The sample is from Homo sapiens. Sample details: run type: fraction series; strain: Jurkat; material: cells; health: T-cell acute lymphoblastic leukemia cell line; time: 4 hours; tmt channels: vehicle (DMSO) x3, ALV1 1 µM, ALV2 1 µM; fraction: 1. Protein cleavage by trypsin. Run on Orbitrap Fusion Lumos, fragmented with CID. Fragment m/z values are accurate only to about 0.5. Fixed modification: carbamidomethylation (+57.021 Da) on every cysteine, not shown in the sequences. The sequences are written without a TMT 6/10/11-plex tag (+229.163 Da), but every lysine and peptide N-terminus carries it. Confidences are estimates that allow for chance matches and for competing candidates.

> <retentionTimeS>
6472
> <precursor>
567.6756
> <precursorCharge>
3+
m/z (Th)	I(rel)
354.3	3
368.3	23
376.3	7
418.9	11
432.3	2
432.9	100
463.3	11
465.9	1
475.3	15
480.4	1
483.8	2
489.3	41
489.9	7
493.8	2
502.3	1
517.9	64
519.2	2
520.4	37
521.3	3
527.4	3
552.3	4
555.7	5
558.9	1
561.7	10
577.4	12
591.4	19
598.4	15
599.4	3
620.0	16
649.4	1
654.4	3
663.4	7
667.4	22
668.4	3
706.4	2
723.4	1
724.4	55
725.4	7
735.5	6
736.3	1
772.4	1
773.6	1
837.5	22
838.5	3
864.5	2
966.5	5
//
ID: ALLAHEIGFGSK, probability 99%
Precursor mass error: +1.3 ppm
Explained intensity: 87%
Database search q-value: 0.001
Taxon: Homo sapiens
Neutral mass: 1700.005 Da
Termini: one end was not made by the enzyme
Peaks accounted for:
| m/z | ion |
|---|---|
| 376.3 | y1 |
| 463.3 | y2 |
| 520.4 | y3 |
| 667.4 | y4 |
| 724.4 | y5 |
| 837.5 | y6 |
| 966.5 | y7 |
| 552.3 | y8 2+ |
| 527.4 | b3 |
| 598.4 | b4 |
| 735.5 | b5 |
| 368.3 | b5 2+ |
| 864.5 | b6 |
| 432.9 | b6 2+ |
| 489.3 | b7 2+ |
| 517.9 | b8 2+ |
| 591.4 | b9 2+ |
| 620.0 | b10 2+ |
| 663.4 | b11 2+ |
| 654.4 | b11-H2O 2+ |
| 561.7 | precursor-H2O 3+ |
| 521.3 | y3 isotope |
| 599.4 | b4 isotope |
| 668.4 | y4 isotope |
| 725.4 | y5 isotope |
| 736.3 | b5 isotope |
| 838.5 | y6 isotope |